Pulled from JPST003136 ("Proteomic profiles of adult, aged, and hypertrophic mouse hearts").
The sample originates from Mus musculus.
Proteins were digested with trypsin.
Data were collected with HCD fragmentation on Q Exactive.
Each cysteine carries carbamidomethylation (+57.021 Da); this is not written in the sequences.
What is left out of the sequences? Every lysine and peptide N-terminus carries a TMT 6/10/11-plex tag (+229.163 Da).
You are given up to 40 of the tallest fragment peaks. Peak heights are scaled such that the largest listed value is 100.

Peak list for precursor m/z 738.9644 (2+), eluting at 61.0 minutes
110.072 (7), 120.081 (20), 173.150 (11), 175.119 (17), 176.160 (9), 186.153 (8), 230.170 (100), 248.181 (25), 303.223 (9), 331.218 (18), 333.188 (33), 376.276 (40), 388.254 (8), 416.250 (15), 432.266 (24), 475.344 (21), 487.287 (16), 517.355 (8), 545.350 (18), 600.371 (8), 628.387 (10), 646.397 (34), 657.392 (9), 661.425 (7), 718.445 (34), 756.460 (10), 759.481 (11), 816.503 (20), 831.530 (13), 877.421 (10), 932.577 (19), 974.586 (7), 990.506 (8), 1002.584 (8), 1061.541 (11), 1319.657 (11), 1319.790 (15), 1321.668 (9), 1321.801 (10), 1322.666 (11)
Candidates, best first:
1) TTITIGWVK (99%)
Modified residues: only the fixed ones
Chemical formula: C64[13C]8H119N13[15N]2O17
Calculated mass: 1475.9117 Da
Explained intensity: 59%
Bond coverage: 8 of 8
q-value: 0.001
Source protein: Titin (Ttn, A2ASS6)
Order not fixed by the main ion series: none
Assigned peaks: tag ion = 230.170, a(1) = 303.223, b(1) = 331.218, y(1) = 376.276, b(2) = 432.266, y(2) = 475.344, a(3) = 517.355, b(3) = 545.350, b(4)-18 = 628.387, b(4) = 646.397, y(3) = 661.425, y(4) = 718.445, b(5) = 759.481, b(6) = 816.503, y(5) = 831.530, y(6) = 932.577, a(7) = 974.586, b(7) = 1002.584